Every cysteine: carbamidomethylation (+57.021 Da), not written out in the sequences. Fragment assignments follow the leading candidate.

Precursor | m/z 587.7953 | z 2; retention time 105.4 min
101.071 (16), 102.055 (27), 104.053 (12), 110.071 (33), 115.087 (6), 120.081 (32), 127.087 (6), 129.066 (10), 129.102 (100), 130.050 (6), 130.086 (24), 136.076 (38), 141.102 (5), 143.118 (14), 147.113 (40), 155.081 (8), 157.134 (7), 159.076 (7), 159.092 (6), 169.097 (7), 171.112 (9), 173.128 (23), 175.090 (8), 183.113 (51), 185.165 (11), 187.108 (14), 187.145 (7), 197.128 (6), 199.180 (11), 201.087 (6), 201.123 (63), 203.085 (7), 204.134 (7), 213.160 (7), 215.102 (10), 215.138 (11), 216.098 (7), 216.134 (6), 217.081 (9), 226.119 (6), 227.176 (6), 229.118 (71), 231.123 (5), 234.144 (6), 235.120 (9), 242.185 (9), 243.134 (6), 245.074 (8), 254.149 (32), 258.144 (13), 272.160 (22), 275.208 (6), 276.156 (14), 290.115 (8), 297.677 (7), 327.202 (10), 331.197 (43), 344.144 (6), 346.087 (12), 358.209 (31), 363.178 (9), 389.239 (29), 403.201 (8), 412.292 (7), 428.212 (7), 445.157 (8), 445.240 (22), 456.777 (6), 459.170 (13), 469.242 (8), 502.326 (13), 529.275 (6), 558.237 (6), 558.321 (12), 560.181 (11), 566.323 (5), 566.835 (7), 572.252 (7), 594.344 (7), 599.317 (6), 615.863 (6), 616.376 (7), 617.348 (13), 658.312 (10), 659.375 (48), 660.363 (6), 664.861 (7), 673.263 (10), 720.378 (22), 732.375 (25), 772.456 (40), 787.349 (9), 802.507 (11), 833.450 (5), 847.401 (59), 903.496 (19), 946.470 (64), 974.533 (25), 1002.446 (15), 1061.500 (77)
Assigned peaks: 102.055 immonium E, 129.102 y1-H2O, 130.086 y1-NH3, 147.113 y1, 201.123 a2, 229.118 b2, 258.144 y2-H2O, 276.156 y2, 344.144 int(DDI), 346.087 int(DDD), 389.239 y3, 445.157 int(DVDD), 459.170 int(DDDI), 502.326 y4, 558.237 b5, 617.348 y5, 673.263 b6, 732.375 y6, 847.401 y7, 946.470 y8, 1061.500 y9
Candidates:
  IDVDDDILEK (confidence 0.99)
Modifications: none | Chemical formula: C50H83N11O21 | Theoretical neutral mass: 1173.5765 Da | Matched intensity: 41% | Backbone bonds with an ion: 9 of 9 | Protein: Threonine synthase-like 1 (THNSL1, Q8IYQ7) | Protein positions: 84-93 | Taxon: Homo sapiens | Precursor neutral mass: 1173.576 Da | Termini: one end was not made by the enzyme | Order not fixed by the main ion series: none

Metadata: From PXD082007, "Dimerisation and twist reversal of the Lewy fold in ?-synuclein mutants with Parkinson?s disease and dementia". Material from Homo sapiens was analysed. Protein digestion was performed with trypsin. Fragmentation was carried out by HCD.